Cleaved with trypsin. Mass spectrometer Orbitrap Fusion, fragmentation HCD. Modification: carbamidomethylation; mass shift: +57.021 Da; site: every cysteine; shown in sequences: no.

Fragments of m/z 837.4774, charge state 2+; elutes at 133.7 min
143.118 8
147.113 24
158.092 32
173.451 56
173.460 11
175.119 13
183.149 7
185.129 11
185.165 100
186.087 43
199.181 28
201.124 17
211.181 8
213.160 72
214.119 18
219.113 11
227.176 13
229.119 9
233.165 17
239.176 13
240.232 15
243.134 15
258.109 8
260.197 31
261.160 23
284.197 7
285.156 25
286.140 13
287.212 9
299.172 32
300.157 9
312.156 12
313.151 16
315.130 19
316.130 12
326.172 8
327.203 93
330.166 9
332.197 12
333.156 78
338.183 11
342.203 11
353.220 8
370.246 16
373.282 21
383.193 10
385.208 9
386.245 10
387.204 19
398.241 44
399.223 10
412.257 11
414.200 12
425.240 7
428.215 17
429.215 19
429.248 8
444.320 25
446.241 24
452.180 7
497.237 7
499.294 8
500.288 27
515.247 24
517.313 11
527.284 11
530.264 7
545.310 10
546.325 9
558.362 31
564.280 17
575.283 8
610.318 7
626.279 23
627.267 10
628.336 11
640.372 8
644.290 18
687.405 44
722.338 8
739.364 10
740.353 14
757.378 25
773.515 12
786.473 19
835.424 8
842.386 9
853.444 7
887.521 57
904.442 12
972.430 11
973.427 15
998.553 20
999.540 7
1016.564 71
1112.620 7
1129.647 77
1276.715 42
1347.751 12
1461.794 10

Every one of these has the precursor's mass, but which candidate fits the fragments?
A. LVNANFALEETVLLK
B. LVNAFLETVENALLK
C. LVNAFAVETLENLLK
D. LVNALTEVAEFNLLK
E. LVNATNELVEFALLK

Candidate B: LVNAFLETVENALLK. Matched b and y ions by option: 9 for A, 17 for B, 11 for C, 9 for D and 11 for E.

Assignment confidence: 99%
Peak identities: 185.17 = a2, 327.20 = b3, 333.16 = NAF internal, 1129.65 = y10, 213.16 = b2, 1016.56 = y9, 887.52 = y8, 398.24 = b4, 687.41 = y6, 186.09 = NA internal, 1276.72 = y11, 299.17 = NAL internal, 158.09 = NA-CO internal, 260.20 = y2, 558.36 = y5, 199.18 = LL-CO internal, 285.16 = VNA internal, 444.32 = y4, 147.11 = y1, 446.24 = NAFL internal, 261.16 = FL internal, 373.28 = y3, 998.55 = y9-H2O, 786.47 = y7, 315.13 = ENA internal, 214.12 = VN internal, 428.22 = ENAL internal, 201.12 = TV internal, 233.17 = FL-CO internal, 370.25 = a4, 243.13 = LE internal, 227.18 = LL internal, 332.20 = AFL internal, 1347.75 = y12, 414.20 = VENA internal, 312.16 = ETV-H2O internal, 185.13 = AL internal, 517.31 = a5, 219.11 = AF internal, 412.26 = NALL internal, 545.31 = b5, 1461.79 = y13, 330.17 = ETV internal, 229.12 = VE internal, 1112.62 = y10-NH3, 999.54 = y9-NH3